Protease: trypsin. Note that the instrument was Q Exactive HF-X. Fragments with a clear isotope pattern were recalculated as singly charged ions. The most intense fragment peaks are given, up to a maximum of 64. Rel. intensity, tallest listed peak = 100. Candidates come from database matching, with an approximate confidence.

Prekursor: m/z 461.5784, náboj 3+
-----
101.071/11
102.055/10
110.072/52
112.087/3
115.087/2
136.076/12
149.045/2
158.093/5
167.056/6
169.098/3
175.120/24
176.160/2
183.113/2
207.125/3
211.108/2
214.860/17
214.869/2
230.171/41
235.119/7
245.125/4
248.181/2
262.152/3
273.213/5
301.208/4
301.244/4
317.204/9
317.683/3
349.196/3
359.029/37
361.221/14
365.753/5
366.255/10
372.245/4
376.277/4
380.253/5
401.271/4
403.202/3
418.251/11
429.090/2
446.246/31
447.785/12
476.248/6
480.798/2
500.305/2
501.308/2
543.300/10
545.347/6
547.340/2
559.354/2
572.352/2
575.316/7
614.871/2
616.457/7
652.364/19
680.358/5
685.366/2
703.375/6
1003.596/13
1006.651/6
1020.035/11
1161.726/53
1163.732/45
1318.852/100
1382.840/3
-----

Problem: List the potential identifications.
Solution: (tmt)-SEPHQVDVSR
Confidence in the match: 99%

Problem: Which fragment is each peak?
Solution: 101.071 is immonium Q; 102.055 is immonium E; 110.072 is immonium H; 112.087 is immonium R-NH3; 158.093 is y1-NH3; 175.120 is y1; 230.171 is intact tag; 245.125 is y2-NH3; 262.152 is y2; 317.204 is b1; 361.221 is y3; 418.251 is a2; 446.246 is b2; 476.248 is y4; 543.300 is b3; 575.316 is y5; 652.364 is a4; 680.358 is b4; 685.366 is y6-H2O; 703.375 is y6

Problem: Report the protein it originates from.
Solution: TAF5-like RNA polymerase II p300/CBP-associated factor-associated factor 65 kDa subunit 5L (TAF5L, O75529), residues 304 to 313.